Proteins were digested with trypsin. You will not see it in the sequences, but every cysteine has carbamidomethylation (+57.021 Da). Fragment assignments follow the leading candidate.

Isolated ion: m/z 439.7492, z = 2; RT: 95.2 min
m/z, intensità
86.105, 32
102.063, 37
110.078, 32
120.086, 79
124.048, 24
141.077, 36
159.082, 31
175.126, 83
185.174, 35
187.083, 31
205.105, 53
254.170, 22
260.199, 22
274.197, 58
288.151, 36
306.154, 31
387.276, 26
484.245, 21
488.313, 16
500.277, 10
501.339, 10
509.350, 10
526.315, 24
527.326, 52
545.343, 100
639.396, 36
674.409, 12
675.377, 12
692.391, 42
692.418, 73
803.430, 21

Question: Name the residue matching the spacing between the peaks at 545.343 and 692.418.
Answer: Subtraction gives 147.075, which matches the residue mass of phenylalanine (F) (147.068).

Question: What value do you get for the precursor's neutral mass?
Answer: Neutral mass: 877.484 Da; formula: (m/z − 1.00728) × 2.

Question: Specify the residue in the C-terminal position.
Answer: Arginine, written R.

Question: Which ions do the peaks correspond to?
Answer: 387.28 -> y3; 488.31 -> y4; 527.33 -> y5-H2O; 545.34 -> y5; 674.41 -> y6-H2O; 675.38 -> y6-NH3; 692.42 -> y6; 803.43 -> y7-H2O

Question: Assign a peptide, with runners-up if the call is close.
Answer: GEFGTLVR (almost certain, 98%)

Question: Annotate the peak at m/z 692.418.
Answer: Peak m/z 692.418 -> y6: the last 6 residues (FGTLVR), charge 1+.

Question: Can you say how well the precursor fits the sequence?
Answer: Referenced to the computed m/z of 439.7402, the error is +20.6 ppm.